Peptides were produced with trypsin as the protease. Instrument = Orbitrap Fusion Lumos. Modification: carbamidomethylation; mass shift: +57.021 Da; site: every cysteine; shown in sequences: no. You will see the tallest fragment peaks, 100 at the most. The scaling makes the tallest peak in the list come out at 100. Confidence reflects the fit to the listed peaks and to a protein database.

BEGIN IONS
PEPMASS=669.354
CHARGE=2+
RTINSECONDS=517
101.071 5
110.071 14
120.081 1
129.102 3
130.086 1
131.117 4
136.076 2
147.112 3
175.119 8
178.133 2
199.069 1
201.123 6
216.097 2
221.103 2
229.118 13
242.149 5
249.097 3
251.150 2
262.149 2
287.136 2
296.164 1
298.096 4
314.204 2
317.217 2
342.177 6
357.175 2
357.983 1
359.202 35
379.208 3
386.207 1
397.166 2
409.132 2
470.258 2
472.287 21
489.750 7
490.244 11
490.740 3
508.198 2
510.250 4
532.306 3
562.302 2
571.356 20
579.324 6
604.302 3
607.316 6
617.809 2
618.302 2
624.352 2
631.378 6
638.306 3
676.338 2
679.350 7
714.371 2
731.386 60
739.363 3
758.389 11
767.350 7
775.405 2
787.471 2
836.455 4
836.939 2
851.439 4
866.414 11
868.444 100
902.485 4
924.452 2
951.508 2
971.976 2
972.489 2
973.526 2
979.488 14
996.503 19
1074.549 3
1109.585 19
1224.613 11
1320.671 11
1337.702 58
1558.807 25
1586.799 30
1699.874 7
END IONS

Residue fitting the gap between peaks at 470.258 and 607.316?
The separation is 137.058, consistent with histidine (H) at residue mass 137.059.

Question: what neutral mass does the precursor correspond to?
From (m/z − 1.00728) × 2 we get 1336.693 Da.

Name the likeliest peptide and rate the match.
1. LDLQHCVLPSR (high, 99%)

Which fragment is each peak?
  101.071 immonium Q
  110.071 immonium H
  175.119 y1
  201.123 a2
  229.118 b2
  242.149 int. LQ
  262.149 y2
  298.096 int. HC
  314.204 a3
  342.177 y3-NH3
  357.175 int. DLQ
  359.202 y3
  379.208 int. LQH
  397.166 int. HCV
  470.258 b4
  472.287 y4
  489.750 y8-H2O 2+
  490.244 y8-NH3 2+
  510.250 int. HCVL
  571.356 y5
  579.324 a5
  604.302 y10-NH3 2+
  607.316 b5
  731.386 y6
  767.350 b6
  866.414 b7
  868.444 y7
  996.503 y8
  1109.585 y9
  1224.613 y10
  1337.702 precursor

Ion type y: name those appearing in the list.
y1, y2, y3, y4, y5, y6, y7, y8, y9 and y10.

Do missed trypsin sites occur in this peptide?
None.

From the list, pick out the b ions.
b2, b4, b5, b6 and b7.